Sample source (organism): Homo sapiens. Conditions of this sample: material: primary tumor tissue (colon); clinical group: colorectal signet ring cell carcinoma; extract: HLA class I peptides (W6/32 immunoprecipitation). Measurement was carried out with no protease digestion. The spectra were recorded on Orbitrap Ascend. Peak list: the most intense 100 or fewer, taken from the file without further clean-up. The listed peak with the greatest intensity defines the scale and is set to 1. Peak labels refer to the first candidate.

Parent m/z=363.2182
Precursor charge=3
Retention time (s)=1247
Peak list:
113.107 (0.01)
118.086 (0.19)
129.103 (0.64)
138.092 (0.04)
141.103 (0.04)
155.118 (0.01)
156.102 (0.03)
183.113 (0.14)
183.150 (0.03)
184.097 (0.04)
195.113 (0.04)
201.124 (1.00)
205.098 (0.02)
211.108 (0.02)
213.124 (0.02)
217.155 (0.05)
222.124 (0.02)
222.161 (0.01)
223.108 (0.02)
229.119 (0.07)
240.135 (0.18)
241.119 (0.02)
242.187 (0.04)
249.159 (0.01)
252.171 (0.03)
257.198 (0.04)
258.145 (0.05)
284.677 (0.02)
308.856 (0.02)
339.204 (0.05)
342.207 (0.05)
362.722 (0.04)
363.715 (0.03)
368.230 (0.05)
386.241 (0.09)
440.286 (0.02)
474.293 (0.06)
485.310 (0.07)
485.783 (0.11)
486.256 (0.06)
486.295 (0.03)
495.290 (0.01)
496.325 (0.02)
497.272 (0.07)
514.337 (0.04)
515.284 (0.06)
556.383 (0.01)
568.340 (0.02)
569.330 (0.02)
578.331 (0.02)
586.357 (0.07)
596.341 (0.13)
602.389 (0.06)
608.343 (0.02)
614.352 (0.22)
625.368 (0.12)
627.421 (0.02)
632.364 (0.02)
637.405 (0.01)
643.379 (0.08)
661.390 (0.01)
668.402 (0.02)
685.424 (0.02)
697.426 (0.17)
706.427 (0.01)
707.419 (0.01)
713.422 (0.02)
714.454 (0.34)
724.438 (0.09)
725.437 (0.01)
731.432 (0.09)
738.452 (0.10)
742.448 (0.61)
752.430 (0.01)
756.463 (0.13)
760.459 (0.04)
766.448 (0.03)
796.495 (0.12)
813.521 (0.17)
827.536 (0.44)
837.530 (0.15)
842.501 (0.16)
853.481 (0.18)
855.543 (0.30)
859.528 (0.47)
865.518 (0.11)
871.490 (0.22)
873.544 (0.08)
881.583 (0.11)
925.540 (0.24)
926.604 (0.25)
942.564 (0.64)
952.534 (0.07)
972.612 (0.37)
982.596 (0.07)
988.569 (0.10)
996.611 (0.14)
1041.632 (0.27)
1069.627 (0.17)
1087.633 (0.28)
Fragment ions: 118.086 -> y1 +V | 217.155 -> y2 +V | 474.293 -> y4 +KE | 602.389 -> y5 +K | 731.432 -> y6 +E | 859.528 -> y7 +K | 972.612 -> y8 +L | 229.119 -> b2 +DL | 486.256 -> b4 +KE | 614.352 -> b5 +K | 742.448 -> b6 +K | 871.490 -> b7 +E | 485.783 -> b8(2+) +V | 713.422 -> y6-H2O | 842.501 -> y7-NH3 | 211.108 -> b2-H2O | 339.204 -> b3-H2O | 596.341 -> b5-H2O | 724.438 -> b6-H2O | 853.481 -> b7-H2O | 201.124 -> a2 | 586.357 -> a5 | 714.454 -> a6 | 1087.633 -> prec | 368.230 -> internal KEK-H2O | 386.241 -> internal KEK | 485.310 -> internal KKEV | 514.337 -> internal KEKK | 515.284 -> internal EKKE | 725.437 -> b6-H2O 13C
Best candidate: DLKEKKEVV
Confidence: 0.99
Modifications: none; Formula: C48H86N12O16; Precursor mass error: +3.9 ppm; Bond coverage: 8 of 8; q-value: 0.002; Protein's organism: Homo sapiens; Order not fixed by the main ion series: none